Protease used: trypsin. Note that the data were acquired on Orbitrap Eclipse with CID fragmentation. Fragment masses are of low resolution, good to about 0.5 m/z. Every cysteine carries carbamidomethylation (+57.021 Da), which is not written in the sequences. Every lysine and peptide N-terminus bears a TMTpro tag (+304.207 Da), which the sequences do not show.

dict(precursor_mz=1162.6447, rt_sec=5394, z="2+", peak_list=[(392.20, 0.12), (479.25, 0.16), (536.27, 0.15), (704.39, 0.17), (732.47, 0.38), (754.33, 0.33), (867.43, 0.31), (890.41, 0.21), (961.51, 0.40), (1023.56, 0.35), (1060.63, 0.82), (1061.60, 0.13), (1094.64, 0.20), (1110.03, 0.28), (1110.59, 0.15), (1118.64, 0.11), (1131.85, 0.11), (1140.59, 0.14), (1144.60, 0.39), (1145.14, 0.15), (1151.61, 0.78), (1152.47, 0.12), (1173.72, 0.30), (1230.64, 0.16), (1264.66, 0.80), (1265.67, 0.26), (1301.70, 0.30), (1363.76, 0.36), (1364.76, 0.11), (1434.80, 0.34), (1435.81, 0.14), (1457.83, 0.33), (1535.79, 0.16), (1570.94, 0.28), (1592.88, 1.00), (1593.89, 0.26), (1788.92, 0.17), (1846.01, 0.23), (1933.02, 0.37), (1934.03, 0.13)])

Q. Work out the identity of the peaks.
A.
- y6, 754.33
- y7 +I, 867.43
- y9 +GV, 1023.56
- y10 +A, 1094.64
- y11 +G, 1151.61
- y12 +I, 1264.66
- y13 +V, 1363.76
- y14 +A, 1434.80
- y15 +T, 1535.79
- y16 +G, 1592.88
- y18 +PV, 1788.92
- y19 +G, 1846.01
- y20 +S, 1933.02
- b1 +S, 392.20
- b2 +S, 479.25
- b3 +G, 536.27
- b5 +PV, 732.47
- b7 +GT, 890.41
- b8 +A, 961.51
- b9 +V, 1060.63
- b10 +I, 1173.72
- b11 +G, 1230.64
- b12 +A, 1301.70
- b14 +GV, 1457.83
- b15 +I, 1570.94
- a5, 704.39
- b9 iso1, 1061.60
- y11 iso1, 1152.47
- y12 iso1, 1265.67
- y13 iso1, 1364.76
- y14 iso1, 1435.81
- y16 iso1, 1593.89
- y20 iso1, 1934.03

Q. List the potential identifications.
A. SSGPVGTAVIGAGVISSEYLR (99%)

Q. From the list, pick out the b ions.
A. b1, b2, b3, b5, b7, b8, b9, b10, b11, b12, b14 and b15.

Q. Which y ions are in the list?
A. y6, y7, y9, y10, y11, y12, y13, y14, y15, y16, y18, y19 and y20.

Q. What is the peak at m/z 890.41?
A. Peak m/z 890.41 -> b7: the first 7 residues (SSGPVGT), charge 1+.

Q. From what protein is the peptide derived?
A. NADH-dependent dehydrogenase (KY5_0820, A0A291Q2V0), residues 2 to 22.